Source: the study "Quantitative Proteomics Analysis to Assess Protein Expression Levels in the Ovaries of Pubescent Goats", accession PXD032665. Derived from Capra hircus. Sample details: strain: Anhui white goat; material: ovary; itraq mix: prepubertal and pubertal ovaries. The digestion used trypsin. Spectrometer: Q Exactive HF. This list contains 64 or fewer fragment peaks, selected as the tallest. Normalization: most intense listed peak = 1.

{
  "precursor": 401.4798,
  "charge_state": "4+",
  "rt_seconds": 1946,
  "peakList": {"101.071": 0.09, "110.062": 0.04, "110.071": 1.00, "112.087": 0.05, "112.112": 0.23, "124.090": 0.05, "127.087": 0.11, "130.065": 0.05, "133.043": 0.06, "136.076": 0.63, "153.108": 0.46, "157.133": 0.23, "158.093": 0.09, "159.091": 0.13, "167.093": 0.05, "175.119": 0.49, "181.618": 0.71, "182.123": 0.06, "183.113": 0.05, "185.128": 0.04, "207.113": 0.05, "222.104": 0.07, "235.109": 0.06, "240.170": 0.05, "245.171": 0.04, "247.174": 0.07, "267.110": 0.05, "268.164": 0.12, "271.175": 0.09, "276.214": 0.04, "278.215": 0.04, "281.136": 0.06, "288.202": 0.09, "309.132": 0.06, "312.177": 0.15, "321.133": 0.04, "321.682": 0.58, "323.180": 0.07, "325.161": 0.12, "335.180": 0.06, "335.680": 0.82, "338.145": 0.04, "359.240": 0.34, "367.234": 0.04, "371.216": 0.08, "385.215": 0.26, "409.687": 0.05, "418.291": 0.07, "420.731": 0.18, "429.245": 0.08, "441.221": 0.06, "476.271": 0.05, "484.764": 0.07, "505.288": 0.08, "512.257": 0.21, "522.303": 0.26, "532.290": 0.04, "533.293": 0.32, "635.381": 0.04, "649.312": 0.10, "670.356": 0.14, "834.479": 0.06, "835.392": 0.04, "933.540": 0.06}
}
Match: [+304.2054]-GGGH[+57.0215]VAQIYAIR
Conf.: 0.35
Alternatives: something unlisted [0.65]
Observed mass: 1601.890 Da
Fragment annotation:
175.12 y1+
288.20 y2+
359.24 y3+
522.30 y4+
635.38 y5+
834.48 y7+
933.54 y8+
476.27 b3+
670.36 b4+
335.68 b4++
385.22 b5++
420.73 b6++
484.76 b7++
158.09 y1-NH3+
271.18 y2-NH3+
157.13 AI-CO internal
185.13 AI internal
309.13 GGH[+57.0215] internal
101.07 imm(Q)
110.07 imm(H)
112.09 imm(R-NH3)
136.08 imm(Y)